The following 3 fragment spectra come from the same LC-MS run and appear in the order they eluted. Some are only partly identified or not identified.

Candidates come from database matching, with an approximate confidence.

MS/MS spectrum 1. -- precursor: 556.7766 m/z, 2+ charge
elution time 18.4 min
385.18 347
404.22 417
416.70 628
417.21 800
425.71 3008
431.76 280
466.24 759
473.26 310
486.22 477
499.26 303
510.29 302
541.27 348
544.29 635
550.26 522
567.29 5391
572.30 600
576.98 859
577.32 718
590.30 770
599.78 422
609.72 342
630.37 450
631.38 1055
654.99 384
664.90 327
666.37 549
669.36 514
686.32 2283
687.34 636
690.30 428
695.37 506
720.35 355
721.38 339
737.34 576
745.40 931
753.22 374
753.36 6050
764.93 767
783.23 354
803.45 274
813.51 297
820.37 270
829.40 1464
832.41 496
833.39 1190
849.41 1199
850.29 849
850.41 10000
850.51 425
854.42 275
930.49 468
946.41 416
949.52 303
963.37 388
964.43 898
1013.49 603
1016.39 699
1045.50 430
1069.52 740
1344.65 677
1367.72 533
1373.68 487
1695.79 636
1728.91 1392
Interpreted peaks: none made
Candidate sequences: not identified

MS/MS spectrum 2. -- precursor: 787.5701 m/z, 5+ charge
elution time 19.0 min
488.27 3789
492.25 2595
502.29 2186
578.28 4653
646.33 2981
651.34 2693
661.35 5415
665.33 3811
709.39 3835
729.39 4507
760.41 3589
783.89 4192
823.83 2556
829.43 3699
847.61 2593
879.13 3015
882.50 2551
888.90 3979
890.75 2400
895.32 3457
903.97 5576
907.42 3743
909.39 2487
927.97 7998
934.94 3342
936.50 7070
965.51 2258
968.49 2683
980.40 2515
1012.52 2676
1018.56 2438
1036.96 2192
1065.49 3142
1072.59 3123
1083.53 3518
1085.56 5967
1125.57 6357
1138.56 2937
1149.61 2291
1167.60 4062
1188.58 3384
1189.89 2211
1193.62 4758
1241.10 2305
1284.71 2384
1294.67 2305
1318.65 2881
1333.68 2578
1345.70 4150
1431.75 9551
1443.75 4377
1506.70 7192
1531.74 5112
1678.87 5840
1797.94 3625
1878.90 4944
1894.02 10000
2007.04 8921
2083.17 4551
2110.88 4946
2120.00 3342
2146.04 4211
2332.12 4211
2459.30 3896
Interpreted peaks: none made
Candidate sequences: none found

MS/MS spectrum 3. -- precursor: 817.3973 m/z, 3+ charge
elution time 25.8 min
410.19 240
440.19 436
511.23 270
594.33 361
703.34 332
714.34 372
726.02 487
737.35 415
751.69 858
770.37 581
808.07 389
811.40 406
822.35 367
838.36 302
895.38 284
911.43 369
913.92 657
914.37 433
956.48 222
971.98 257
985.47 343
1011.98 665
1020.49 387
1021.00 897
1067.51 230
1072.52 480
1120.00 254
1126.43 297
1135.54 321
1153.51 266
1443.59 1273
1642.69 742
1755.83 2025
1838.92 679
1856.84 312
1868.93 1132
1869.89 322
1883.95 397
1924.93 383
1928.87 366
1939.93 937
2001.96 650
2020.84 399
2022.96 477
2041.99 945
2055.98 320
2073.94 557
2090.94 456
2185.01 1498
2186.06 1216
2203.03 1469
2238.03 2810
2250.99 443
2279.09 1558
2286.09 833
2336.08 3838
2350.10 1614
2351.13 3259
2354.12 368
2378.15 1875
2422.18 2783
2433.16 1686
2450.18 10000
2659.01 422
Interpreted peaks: none made
Candidate sequences: not identified

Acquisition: Taxonomy: Mus musculus. The peptides went into the measurement without being digested by a protease. MS used: timsTOF Pro.